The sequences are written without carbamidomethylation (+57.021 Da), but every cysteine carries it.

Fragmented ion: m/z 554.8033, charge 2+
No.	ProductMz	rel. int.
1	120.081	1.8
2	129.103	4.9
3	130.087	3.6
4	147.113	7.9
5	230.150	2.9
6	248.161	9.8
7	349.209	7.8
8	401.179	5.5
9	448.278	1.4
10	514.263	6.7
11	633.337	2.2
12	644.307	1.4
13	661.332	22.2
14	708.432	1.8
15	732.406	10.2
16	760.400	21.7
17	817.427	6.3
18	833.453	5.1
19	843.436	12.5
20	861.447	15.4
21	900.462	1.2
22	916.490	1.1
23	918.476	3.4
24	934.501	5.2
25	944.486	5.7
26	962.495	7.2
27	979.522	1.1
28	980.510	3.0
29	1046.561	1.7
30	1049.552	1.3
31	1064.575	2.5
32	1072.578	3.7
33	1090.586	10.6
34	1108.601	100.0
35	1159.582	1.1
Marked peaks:
y1: 147.11
y2: 248.16
y3: 349.21
y4: 448.28
y6: 708.43
b3: 401.18
b4: 514.26
b5: 661.33
b6: 760.40
b7: 861.45
b8: 962.50
y1-H2O: 129.10
y1-NH3: 130.09
y2-H2O: 230.15
b5-NH3: 644.31
b7-H2O: 843.44
b8-H2O: 944.49
a5: 633.34
a6: 732.41
a7: 833.45
a8: 934.50
parent: 1108.60
imm F: 120.08
Ranking:
#1 REDLFVTTK 0.99
PTMs: none
Chemical formula: C49H81N13O16
Calculated mass: 1107.5924 Da
Error: -0.3 ppm
Explained intensity: 88%
Observed mass: 1107.592 Da

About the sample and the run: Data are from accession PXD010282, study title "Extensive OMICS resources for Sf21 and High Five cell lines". The study covers Spodoptera frugiperda and Trichoplusia ni. Recorded for this sample: strain: High Five; material: cells; extract: tryptic peptides, high pH reversed-phase prefractionated; method: MaxQuant Andromeda peak list, HCD FTMS. Protease for the digest: trypsin. The peak lists were processed by MaxQuant, which moves fragments of known charge to their 1+ m/z.